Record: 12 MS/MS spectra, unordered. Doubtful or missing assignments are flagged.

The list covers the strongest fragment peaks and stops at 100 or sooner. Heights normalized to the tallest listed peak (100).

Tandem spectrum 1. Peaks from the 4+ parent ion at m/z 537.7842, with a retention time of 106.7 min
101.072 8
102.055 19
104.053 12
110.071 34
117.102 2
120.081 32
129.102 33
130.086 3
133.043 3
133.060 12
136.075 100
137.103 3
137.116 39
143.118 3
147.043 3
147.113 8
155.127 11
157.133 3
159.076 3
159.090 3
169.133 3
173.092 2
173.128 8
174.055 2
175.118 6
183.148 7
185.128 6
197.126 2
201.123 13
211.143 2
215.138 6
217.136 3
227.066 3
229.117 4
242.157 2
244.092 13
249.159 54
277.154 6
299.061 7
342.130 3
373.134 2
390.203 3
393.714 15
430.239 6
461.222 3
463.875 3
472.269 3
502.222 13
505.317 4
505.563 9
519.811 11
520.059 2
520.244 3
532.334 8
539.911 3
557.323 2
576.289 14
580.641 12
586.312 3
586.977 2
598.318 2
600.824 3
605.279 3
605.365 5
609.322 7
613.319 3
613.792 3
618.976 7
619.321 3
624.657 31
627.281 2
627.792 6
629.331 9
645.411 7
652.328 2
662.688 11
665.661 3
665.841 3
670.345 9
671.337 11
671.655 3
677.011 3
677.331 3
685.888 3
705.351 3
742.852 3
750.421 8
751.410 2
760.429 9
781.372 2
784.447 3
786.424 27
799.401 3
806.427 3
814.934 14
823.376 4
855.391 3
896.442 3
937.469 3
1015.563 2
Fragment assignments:
y1 +N	133.060
y3 +TR	390.203
y4 +W	576.289
y6 +PI	786.424
y6++	393.714
y8 +TK	1015.563
y11++ +LNK	685.888
y12++ +E	750.421
y13++ +E	814.934
y14+++ +Q	586.312
y15+++ +D	624.657
b2 +YI	277.154
b4 +DQ	520.244
b14+++	586.977
y13-NH3++	806.427
b4-H2O	502.222
a2	249.159
DQE internal	373.134
imm(Q)	101.072
imm(E)	102.055
imm(Y)	136.075
imm(W)	159.090
Leading candidate: YIDQEELNKTKPIWTRN
ID confidence: firm, 99%
Bonds covered: 10 of 16

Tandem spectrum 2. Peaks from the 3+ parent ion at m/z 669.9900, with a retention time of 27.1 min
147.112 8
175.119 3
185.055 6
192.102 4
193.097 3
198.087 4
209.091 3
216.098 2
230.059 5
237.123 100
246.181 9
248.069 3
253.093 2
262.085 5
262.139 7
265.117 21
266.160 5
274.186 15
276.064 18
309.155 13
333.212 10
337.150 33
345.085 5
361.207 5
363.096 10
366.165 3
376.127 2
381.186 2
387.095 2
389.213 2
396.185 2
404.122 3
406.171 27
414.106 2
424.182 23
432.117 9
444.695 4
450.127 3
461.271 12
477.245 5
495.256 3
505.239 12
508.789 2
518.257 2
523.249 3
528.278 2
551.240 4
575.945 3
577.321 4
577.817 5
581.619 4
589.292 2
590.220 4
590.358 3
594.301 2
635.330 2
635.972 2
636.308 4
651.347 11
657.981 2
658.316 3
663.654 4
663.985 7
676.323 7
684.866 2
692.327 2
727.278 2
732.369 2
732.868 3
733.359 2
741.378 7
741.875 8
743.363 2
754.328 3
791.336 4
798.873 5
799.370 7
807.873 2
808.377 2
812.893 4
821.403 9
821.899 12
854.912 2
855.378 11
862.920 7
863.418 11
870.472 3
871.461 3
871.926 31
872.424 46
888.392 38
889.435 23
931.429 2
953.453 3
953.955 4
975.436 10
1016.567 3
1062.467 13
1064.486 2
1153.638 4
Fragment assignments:
y1 +K	147.112
y2 +D	262.139
y3 +V	361.207
y9	1016.567
y9++	508.789
y10 +H	1153.638
y10++	577.321
y14++	821.403
y15++ +T	871.926
y15+++	581.619
y16++ +Y	953.453
y16+++	635.972
b2 +TY	265.117
b3 +T	366.165
y8-H2O	870.472
y13-NH3++	732.868
y14-NH3++	812.893
y15-H2O++	862.920
y15-NH3++	863.418
b9-H2O++	551.240
a2	237.123
parent-H2O+++	663.654
parent-NH3+++	663.985
TC[+57.0215]N internal	376.127
DHK internal	381.186
PSNTK internal	528.278
y16+++ 13C	636.308
y14++ 13C	821.899
y15++ 13C	872.424
y16++ 13C	953.955
Leading candidate: TYTC[+57.0215]NVDHKPSNTKVDK isolated at M+1
ID confidence: tentative, 60%
Alternatives: TYTC[+57.0215]N[+0.9840]VDHKPSNTKVDK, speculative, 30%
The extra dalton could be deamidation or an isotope peak.

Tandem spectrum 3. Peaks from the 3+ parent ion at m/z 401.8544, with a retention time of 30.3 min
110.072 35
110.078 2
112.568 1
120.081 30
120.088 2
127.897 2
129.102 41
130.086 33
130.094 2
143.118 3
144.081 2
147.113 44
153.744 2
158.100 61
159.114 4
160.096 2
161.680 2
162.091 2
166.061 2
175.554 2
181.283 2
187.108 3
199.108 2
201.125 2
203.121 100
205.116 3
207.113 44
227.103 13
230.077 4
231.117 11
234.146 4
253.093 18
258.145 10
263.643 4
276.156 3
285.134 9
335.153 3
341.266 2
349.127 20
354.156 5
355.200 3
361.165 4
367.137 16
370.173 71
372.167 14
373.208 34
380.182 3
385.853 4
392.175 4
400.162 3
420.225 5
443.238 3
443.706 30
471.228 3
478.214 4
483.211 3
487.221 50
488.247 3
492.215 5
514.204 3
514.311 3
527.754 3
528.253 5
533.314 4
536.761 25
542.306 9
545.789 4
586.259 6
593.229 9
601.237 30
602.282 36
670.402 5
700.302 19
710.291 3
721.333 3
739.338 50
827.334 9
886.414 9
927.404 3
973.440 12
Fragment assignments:
y1 +K	147.113
y2 +E	276.156
y3 +P	373.208
y3++	187.108
y6 +HDN	739.338
y6++	370.173
y7 +F	886.414
y7++	443.706
y8 +S	973.440
y8++	487.221
y9++ +V	536.761
b2 +MV	231.117
b5 +SFH	602.282
y1-H2O	129.102
y1-NH3	130.086
y2-H2O	258.145
y3-H2O	355.200
y6-H2O	721.333
y6-H2O++	361.165
y8-H2O++	478.214
y9-H2O++	527.754
a2	203.121
PE-CO internal	199.108
PE internal	227.103
DN internal	230.077
HD internal	253.093
FH internal	285.134
SFH-H2O internal	354.156
HDN internal	367.137
SFH internal	372.167
FHD internal	400.162
FHDN internal	514.204
imm(H)	110.072
imm(F)	120.081
Leading candidate: MVSFHDNPEK
ID confidence: firm, 99%
Bonds covered: 8 of 9
Organism: Homo sapiens

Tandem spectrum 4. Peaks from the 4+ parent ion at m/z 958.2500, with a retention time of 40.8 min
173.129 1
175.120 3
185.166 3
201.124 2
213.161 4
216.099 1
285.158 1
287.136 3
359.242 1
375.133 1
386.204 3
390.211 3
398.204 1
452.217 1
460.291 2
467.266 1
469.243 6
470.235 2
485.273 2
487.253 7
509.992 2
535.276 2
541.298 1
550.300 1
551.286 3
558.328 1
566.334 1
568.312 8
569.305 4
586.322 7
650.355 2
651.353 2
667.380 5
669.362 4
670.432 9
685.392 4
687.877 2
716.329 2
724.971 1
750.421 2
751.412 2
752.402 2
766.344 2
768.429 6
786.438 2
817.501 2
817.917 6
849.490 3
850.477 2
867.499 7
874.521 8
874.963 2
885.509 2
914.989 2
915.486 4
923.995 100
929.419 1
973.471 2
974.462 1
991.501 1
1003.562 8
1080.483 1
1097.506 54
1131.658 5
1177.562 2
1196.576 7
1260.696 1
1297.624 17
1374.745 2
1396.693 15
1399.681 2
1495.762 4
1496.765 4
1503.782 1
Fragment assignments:
y1 +R	175.120
y3 +SQ	390.211
y6 +FND	766.344
y7 +Y	929.419
y9 +PA	1097.506
y10 +V	1196.576
y11 +T	1297.624
y12 +V	1396.693
y13 +V	1495.762
y18++	991.501
y33++++	914.989
y9-NH3	1080.483
b9-NH3++	550.300
NAV internal	285.158
TNA internal	287.136
VTNA internal	386.204
y13 13C	1496.765
Leading candidate: [+42.0106]-MVLTKMKEIAEAYLGKTVTNAVVTVPAYFNDSQR
ID confidence: good, 90%
Bonds covered: 11 of 33
Organism: Homo sapiens

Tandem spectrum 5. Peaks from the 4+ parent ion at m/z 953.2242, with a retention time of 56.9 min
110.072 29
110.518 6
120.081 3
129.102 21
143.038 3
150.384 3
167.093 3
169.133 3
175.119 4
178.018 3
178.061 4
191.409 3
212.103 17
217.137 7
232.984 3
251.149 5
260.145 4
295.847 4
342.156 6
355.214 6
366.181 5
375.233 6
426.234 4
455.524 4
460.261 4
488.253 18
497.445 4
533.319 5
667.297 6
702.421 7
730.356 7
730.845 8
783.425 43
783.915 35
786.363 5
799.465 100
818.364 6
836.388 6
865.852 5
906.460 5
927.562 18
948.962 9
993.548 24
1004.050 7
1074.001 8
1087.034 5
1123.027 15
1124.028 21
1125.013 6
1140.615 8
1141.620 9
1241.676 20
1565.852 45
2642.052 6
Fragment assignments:
y1 +R	175.119
y3 +SL	375.233
y6 +VVE	702.421
y7 +P	799.465
y9 +GH	993.548
y10 +F	1140.615
y11 +T	1241.676
y14 +PNI	1565.852
y14++	783.425
b20++	1123.027
y8-NH3++	460.261
b15-H2O++	836.388
parent-NH3++++	948.962
PN internal	212.103
LH internal	251.149
GHF internal	342.156
PNIT internal	426.234
imm(H)	110.072
imm(F)	120.081
y10 13C	1141.620
Leading candidate: QMLDSGADYLHLDVMDGHFVPNITFGHPVVESLR
ID confidence: tentative, 60%
Alternatives: anything else, tentative, 40%

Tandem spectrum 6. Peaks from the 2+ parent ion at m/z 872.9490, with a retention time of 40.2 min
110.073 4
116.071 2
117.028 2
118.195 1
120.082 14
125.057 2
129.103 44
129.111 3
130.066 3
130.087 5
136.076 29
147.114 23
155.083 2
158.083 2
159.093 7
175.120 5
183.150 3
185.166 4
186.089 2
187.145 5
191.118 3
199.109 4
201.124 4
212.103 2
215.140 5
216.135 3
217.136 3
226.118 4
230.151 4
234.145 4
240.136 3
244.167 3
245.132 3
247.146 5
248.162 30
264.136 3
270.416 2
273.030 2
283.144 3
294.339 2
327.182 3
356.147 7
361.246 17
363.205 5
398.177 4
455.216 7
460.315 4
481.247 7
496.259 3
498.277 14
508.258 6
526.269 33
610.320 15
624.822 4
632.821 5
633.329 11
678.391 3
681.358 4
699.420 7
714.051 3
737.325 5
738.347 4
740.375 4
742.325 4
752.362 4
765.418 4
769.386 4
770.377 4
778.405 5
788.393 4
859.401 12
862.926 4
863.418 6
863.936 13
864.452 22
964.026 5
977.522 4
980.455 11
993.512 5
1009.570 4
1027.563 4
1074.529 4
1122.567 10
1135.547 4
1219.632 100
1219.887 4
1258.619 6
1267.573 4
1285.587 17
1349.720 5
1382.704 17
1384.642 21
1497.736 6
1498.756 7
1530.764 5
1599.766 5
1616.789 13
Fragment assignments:
y1 +K	147.114
y2 +T	248.162
y3 +L	361.246
y4 +V	460.315
y6 +SM	678.391
y7 +S	765.418
y10 +EEV	1122.567
y11 +P	1219.632
y11++	610.320
y12 +Y	1382.704
y14 +SF	1616.789
b2 +KS	216.135
b3 +F	363.205
b4 +Y	526.269
b6 +PE	752.362
b11	1285.587
b12 +V	1384.642
b13 +L	1497.736
y1-H2O	129.103
y1-NH3	130.087
y2-H2O	230.151
y14-NH3	1599.766
b2-NH3	199.109
b4-H2O	508.258
b11-H2O	1267.573
b13-H2O++	740.375
a4	498.277
parent-H2O++	863.936
LT-CO internal	187.145
LT internal	215.140
PEE internal	356.147
PEEV internal	455.216
imm(F)	120.082
imm(Y)	136.076
Leading candidate: KSFYPEEVSSMVLTK
ID confidence: firm, 99%
Bonds covered: 12 of 14
Organism: Homo sapiens

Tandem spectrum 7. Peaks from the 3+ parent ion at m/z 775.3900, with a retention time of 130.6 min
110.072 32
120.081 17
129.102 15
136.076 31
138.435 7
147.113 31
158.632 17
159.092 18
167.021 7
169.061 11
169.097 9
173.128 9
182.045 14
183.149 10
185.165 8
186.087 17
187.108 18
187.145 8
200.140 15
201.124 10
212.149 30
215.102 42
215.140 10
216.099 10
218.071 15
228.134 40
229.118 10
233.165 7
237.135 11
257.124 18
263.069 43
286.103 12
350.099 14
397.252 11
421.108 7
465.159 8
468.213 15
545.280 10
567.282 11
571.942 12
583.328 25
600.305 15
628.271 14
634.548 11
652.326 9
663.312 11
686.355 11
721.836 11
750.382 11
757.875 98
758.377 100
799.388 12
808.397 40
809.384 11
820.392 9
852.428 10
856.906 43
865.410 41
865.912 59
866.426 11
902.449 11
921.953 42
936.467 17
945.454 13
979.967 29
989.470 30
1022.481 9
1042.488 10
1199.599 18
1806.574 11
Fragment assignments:
y1 +K	147.113
y3 +HL	397.252
y4 +W	583.328
y7 +GPD	852.428
y13++	757.875
y14++ +T	808.397
y15++ +N	865.410
y16++ +I	921.953
y1-H2O	129.102
y14-H2O++	799.388
y15-NH3++	856.906
imm(H)	110.072
imm(W)	159.092
y13++ 13C	758.377
y15++ 13C	865.912
Leading candidate: [+42.0106]-PKVDINTPDVDVHGPDWHLK
ID confidence: good, 90%
Bonds covered: 8 of 19
Organism: Homo sapiens

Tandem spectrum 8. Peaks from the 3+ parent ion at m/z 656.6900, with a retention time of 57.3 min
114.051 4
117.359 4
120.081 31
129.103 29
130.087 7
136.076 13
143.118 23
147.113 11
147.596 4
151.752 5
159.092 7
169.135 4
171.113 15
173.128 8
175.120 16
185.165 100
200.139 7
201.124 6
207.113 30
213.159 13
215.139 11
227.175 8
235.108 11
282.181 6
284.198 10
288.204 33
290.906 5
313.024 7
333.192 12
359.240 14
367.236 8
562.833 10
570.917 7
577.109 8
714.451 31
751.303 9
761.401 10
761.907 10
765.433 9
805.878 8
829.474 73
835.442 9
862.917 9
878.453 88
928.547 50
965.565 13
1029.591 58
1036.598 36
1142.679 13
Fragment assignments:
y1 +R	175.120
y2 +I	288.204
y3 +A	359.240
y6 +ELL	714.451
y7 +D	829.474
y8 +V	928.547
y9 +T	1029.591
y10 +L	1142.679
y10-H2O++	562.833
GIL internal	284.198
Leading candidate: PDAEDKGILTVDELLAIR
ID confidence: good, 90%
Bonds covered: 8 of 17
Organism: Homo sapiens

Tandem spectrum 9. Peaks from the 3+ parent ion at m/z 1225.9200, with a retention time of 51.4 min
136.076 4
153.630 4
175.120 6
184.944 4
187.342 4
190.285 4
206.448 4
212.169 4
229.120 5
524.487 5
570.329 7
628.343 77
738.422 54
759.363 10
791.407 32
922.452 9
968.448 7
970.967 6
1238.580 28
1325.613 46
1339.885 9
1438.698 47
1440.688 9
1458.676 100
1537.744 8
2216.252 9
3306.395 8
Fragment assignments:
y1 +R	175.120
y6	628.343
y7 +Y	791.407
y8 +M	922.452
y12	1238.580
y13 +S	1325.613
y14 +L	1438.698
y15 +V	1537.744
y4-NH3++	229.120
imm(Y)	136.076
Leading candidate: NSIMKC[+57.0215]DVDIRKDLYAN[+0.9840]TVLSGGTTMYPGIADR
ID confidence: tentative, 40%
Alternatives: N[+0.9840]SIMKC[+57.0215]DVDIRKDLYANTVLSGGTTMYPGIADR, speculative, 30%; NSIMKC[+57.0215]DVDIRKDLYANTVLSGGTTMYPGIADR isolated at M+1, speculative, 20%

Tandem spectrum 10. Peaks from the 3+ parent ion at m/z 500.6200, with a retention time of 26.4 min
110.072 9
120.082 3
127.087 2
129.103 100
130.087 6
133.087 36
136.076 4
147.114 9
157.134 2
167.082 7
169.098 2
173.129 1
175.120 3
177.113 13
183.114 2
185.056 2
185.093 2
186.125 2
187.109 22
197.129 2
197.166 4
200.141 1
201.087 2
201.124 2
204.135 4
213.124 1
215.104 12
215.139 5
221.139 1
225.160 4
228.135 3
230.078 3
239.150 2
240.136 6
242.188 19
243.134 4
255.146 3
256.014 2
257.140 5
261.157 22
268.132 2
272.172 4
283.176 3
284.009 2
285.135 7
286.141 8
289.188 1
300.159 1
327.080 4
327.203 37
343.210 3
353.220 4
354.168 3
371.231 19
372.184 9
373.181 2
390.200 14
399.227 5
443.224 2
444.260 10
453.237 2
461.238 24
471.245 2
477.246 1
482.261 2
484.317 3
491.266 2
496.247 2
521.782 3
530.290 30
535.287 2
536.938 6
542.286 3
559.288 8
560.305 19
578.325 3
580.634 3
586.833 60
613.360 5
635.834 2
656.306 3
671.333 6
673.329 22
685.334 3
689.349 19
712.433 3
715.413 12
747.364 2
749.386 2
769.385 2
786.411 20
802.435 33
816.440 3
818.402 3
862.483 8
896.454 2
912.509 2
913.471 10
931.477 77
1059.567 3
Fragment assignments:
y1 +K	147.114
y2 +G	204.135
y3 +G	261.157
y4 +E	390.200
y5 +A	461.238
y6 +V	560.305
y7 +E	689.349
y8 +L	802.435
y9 +E	931.477
y10 +K	1059.567
y10++	530.290
y11++ +L	586.833
y1-H2O	129.103
y1-NH3	130.087
y2-H2O	186.125
y2-NH3	187.109
y5-H2O	443.224
y7-H2O	671.333
y9-H2O	913.471
y10-NH3++	521.782
y11-NH3++	578.325
AE internal	201.087
EL-CO internal	215.139
KL internal	242.188
EL internal	243.134
EVA internal	300.159
LKE-H2O internal	353.220
LKE internal	371.231
ELEV internal	471.245
LKEL internal	484.317
Leading candidate: [+43.0058]-RKLKELEVAEGGK
ID confidence: good, 90%
Bonds covered: 11 of 12
Organism: Homo sapiens

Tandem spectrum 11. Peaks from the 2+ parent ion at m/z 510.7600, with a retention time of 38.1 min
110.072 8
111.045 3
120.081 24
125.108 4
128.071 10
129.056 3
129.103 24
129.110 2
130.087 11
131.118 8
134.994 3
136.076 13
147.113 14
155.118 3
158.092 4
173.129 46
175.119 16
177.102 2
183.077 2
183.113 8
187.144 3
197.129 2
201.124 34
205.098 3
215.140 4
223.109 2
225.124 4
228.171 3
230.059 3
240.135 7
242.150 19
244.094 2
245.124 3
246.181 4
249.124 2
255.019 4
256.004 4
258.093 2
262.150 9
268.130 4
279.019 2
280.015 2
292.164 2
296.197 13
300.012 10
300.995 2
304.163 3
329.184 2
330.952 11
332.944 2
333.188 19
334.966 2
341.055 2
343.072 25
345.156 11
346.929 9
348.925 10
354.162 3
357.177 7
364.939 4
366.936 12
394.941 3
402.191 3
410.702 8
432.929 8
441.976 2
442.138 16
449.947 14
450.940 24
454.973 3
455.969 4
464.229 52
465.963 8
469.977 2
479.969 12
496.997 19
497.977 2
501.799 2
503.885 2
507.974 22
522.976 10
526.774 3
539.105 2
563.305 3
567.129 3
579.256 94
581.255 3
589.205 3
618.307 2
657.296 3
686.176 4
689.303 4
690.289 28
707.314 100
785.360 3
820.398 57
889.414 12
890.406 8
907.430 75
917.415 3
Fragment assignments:
y1 +R	175.119
y2 +S	262.150
y3 +A	333.188
y4 +M	464.229
y5 +D	579.256
y6 +Q	707.314
y6++	354.162
y7 +L	820.398
y7++	410.702
y8 +S	907.430
b2 +LS	201.124
y1-NH3	158.092
y2-NH3	245.124
y6-H2O	689.303
y6-NH3	690.289
y6-H2O++	345.156
y7-NH3++	402.191
y8-H2O	889.414
y8-NH3	890.406
b2-H2O	183.113
b3-H2O	296.197
a2	173.129
LQ internal	242.150
QD internal	244.094
SLQ internal	329.184
LQD internal	357.177
Leading candidate: LSLQDMASR
ID confidence: firm, 99%
Bonds covered: 8 of 8
Organism: Homo sapiens

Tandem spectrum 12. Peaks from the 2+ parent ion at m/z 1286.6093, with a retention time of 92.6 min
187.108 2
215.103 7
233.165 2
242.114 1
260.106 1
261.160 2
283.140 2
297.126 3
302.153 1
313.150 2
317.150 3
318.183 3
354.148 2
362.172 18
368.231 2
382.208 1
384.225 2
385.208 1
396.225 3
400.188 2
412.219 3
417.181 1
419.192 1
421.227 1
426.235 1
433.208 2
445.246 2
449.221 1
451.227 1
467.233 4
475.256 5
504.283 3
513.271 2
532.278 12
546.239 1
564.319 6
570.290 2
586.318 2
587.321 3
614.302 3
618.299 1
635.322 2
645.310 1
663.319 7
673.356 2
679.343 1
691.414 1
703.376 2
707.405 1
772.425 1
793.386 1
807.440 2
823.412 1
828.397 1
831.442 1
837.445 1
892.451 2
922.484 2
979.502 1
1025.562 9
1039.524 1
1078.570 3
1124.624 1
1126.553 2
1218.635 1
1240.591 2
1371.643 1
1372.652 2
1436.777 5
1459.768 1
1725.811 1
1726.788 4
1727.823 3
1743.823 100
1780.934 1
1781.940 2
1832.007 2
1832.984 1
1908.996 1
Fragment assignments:
y3 +FER	451.227
y4 +I	564.319
y5 +D	679.343
y6 +N	793.386
y7 +V	892.451
y8 +F	1039.524
y9 +S	1126.553
y10 +N	1240.591
y11 +M	1371.643
y15	1743.823
y15-H2O	1725.811
y15-NH3	1726.788
IF-CO internal	233.165
AMG internal	260.106
IF internal	261.160
MGI internal	302.153
y11 13C	1372.652
Leading candidate: [+43.0058]-PDTGISSKAMGIMNSFVNDIFER
ID confidence: good, 90%
Bonds covered: 10 of 22

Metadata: Sample source (organism): Homo sapiens. Peptides were fragmented with HCD.